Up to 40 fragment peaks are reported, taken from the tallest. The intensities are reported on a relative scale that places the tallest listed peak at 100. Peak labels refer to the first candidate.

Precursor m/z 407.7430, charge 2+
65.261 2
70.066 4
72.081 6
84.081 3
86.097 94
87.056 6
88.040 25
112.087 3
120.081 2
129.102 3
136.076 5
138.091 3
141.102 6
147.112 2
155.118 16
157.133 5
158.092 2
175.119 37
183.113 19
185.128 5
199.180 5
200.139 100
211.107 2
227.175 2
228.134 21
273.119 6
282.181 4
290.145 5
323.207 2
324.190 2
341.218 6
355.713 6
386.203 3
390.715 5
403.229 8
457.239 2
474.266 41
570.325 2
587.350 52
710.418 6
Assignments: 175.119 (y1), 290.145 (y2), 403.229 (y3), 474.266 (y4), 587.350 (y5), 228.134 (b2), 341.218 (b3), 158.092 (y1-NH3), 273.119 (y2-NH3), 386.203 (y3-NH3), 457.239 (y4-NH3), 570.325 (y5-NH3), 211.107 (b2-NH3), 323.207 (b3-H2O), 324.190 (b3-NH3), 87.056 (a1), 200.139 (a2), 157.133 (LA-CO internal), 185.128 (LA internal), 199.180 (LL-CO internal), 227.175 (LL internal), 86.097 (imm(L/I)), 88.040 (imm(D)), 112.087 (imm(R-NH3))
Top hit: NLLALDR
Match confidence: almost certain
Other possibilities: nothing close
Modifications: none | Molecular formula: C35H63N11O11 | Theoretical neutral mass: 813.4709 Da | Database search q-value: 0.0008 | Protein match: Lipoprotein (Cthe_1098, A3DEF1) | Residues: 269-275 | Observed mass: 813.471 Da | Residues the ladder does not order: N1-L2

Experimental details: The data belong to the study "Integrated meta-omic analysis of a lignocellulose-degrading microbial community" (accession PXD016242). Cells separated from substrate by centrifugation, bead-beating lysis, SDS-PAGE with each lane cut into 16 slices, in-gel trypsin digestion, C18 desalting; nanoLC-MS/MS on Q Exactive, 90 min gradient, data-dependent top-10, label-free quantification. Sample details: organism: SEM1b microbial consortium (Ruminiclostridium thermocellum, Coprothermobacter proteolyticus, Methanothermobacter thermautotrophicus and others); material: cells from culture; medium: spruce cellulose medium; time: 13 h. Protease for the digest: trypsin. MS instrument: Q Exactive | fragmentation: HCD.